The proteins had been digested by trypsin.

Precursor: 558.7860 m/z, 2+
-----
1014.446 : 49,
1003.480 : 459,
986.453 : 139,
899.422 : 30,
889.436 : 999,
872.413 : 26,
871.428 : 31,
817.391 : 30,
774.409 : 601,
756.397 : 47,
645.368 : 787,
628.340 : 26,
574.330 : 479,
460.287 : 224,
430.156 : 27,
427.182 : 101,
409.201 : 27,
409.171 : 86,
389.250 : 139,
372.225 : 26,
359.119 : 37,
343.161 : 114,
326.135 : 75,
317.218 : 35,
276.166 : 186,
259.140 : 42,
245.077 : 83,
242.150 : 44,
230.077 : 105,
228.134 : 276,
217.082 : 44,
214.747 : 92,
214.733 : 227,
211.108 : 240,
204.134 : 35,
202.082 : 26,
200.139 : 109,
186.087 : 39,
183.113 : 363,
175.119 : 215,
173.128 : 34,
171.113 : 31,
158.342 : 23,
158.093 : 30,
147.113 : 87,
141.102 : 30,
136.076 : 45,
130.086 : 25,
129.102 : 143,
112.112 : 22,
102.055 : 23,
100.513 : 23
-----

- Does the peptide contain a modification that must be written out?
  No, there is none to report.

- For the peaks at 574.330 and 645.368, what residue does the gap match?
  The gap equals 71.038 and corresponds to alanine (A), which has a residue mass of 71.037.

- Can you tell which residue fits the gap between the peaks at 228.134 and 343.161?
  The difference is 115.027, which corresponds to aspartate (D), residue mass 115.027.

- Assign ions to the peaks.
    175.12 y1
  276.17 y2
  389.25 y3
  460.29 y4
  574.33 y5
  645.37 y6
  774.41 y7
  889.44 y8
  1003.48 y9
  228.13 b2
  343.16 b3
  158.09 y1-NH3
  259.14 y2-NH3
  372.23 y3-NH3
  628.34 y6-NH3
  756.40 y7-H2O
  871.43 y8-H2O
  872.41 y8-NH3
  986.45 y9-NH3
  211.11 b2-NH3
  326.14 b3-NH3
  200.14 a2
  186.09 int. AN
  202.08 int. ND-CO
  217.08 int. DE-CO
  230.08 int. ND
  245.08 int. DE
  359.12 int. NDE
  430.16 int. NDEA
  102.06 imm. E

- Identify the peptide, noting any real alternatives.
  LNDEANALTR - near certain